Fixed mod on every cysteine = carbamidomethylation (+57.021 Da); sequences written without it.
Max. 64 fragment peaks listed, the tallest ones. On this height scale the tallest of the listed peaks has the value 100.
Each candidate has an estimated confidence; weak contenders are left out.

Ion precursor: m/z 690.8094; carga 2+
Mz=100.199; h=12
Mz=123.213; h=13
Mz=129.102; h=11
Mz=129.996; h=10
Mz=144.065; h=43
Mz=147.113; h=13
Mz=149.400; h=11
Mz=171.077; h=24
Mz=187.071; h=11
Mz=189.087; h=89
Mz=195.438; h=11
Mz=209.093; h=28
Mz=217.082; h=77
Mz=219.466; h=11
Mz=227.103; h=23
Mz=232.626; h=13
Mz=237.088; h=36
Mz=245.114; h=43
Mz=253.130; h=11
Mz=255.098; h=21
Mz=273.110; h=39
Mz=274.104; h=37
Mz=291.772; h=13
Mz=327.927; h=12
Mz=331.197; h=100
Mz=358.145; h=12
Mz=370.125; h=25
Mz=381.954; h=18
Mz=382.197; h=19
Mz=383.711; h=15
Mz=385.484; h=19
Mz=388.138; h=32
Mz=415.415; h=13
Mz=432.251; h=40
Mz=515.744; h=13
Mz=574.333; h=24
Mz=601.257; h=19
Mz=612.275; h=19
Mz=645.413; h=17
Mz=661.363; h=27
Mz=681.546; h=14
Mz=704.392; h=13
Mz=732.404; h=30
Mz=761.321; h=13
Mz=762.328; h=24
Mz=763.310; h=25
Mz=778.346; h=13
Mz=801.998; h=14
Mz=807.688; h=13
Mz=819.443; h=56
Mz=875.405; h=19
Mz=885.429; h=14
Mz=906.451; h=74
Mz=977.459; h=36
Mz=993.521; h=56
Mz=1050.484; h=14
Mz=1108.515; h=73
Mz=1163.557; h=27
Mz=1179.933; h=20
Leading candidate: [Acetyl]-ETDSSSASAATPSK
Conf.: very strong, 99%
Could also be: none close
PTMs: acetylation on the N-terminus
Molecular formula: C54H89N15O27
Monoisotopic mass: 1379.6052 Da
Explained intensity: 38%
Cleavages seen: 9 of 13
Organism: Homo sapiens
Precursor neutral mass: 1379.604 Da
Identified fragments: y1-H2O at 129.10, a1 at 144.07, y1 at 147.11, a2 at 245.11, b2-H2O at 255.10, b2 at 273.11, y3 at 331.20, b3-H2O at 370.13, b3 at 388.14, y4 at 432.25, y6 at 574.33, y7 at 661.36, y8 at 732.40, y10 at 906.45, y12 at 1108.52

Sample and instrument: Taxonomy: Homo sapiens. Cleaved with trypsin. Fragmentation | HCD.